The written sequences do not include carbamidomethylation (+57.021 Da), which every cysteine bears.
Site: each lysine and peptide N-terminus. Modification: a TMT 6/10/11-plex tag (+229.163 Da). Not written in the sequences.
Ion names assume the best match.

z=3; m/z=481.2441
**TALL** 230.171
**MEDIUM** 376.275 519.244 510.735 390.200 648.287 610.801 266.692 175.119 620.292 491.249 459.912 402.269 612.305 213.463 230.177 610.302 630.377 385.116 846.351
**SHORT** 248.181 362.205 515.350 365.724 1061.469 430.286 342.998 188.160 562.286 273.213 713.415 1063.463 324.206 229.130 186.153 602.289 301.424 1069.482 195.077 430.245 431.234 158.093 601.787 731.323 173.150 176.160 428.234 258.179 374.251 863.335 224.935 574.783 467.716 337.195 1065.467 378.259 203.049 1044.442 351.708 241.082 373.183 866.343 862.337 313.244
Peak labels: y1 = 376.275 | y2++ = 266.692 | y3++ = 324.206 | b1 = 390.200 | b2 = 519.244 | b3 = 648.287 | y2-NH3 = 515.350 | y2-NH3++ = 258.179 | y3-NH3 = 630.377 | b4-CH4SO = 731.323 | b5-CH4SO = 846.351 | a1 = 362.205 | a2 = 491.249 | a3 = 620.292 | p-CH4SO+++ = 459.912 | cleaved tag = 230.171
Proposed peptides:
- CEEM(ox)DRK | confident
PTMs: oxidation on M4 | Theoretical neutral mass: 1440.7107 Da | Share of listed intensity explained: 52% | Cleavages seen: 6 of 6 | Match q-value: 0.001 | Protein: V-type proton ATPase 116 kDa subunit a 1 (Atp6v0a1, Q9Z1G4) | Organism: Mus musculus | Measured neutral mass: 1440.710 Da

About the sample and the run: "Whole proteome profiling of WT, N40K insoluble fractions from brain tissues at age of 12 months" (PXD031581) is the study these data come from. Origin (species): Mus musculus. Recorded for this sample: run type: fraction series; material: hippocampus; time: 12 months of age; extract: RIPA-insoluble fraction (8 M urea, 2% SDS); tmt mix: wild type and N40K transgenic; fraction: 25. The proteins had been digested by trypsin. Mass spectrometer Q Exactive HF, fragmentation HCD.